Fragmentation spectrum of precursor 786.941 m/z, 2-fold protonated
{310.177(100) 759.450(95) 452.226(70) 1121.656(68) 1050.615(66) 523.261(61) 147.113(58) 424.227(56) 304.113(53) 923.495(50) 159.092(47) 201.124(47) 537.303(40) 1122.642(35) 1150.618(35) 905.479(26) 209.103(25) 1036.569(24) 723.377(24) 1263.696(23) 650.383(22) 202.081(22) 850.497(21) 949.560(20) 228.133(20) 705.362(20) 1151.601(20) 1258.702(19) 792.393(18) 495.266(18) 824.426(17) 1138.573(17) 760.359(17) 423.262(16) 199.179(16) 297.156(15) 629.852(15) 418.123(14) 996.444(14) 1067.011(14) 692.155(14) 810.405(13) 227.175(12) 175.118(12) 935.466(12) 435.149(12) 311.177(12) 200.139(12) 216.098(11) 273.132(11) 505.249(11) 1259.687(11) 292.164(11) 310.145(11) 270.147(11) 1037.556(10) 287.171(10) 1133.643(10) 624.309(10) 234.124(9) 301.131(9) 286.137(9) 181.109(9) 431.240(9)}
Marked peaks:
147.113	y(1)
310.177	y(2)
423.262	y(3)
537.303	y(4)
650.383	y(5)
850.497	y(7)
949.560	y(8)
1050.615	y(9)
1121.656	y(10)
1258.702	y(11)
629.852	y(11)^2+
202.081	b(3)
452.226	b(5)
523.261	b(6)
624.309	b(7)
723.377	b(8)
810.405	b(9)
923.495	b(10)
1036.569	b(11)
1150.618	b(12)
1263.696	b(13)
292.164	y(2)-H2O
297.156	b(4)-H2O
505.249	b(6)-H2O
705.362	b(8)-H2O
792.393	b(9)-H2O
905.479	b(10)-H2O
424.227	a(5)
495.266	a(6)
181.109	internal HA-CO
199.179	internal II-CO
200.139	internal IN-CO
201.124	internal SL
209.103	internal HA
227.175	internal II
228.133	internal IN
Top candidate: GGSLHATVSIINIYK
Confidence: 99%
Modifications: none | Monoisotopic mass: 1571.8671 Da | Explained intensity: 67% | Cleavages seen: 12 of 14 | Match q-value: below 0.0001 | Source protein: Procollagen C-endopeptidase enhancer 2 (PCOLCE2, Q1RMV2) | Residues: 330-344 | Taxon: Bos taurus | Neutral mass: 1571.867 Da

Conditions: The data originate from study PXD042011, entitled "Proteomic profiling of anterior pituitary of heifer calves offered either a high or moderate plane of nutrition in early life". Sample: Bos taurus. Experimental condition: material: anterior pituitary; time: 21 weeks of age. The peptides result from digestion with trypsin. Mass spectrometer Q Exactive HF, fragmentation HCD.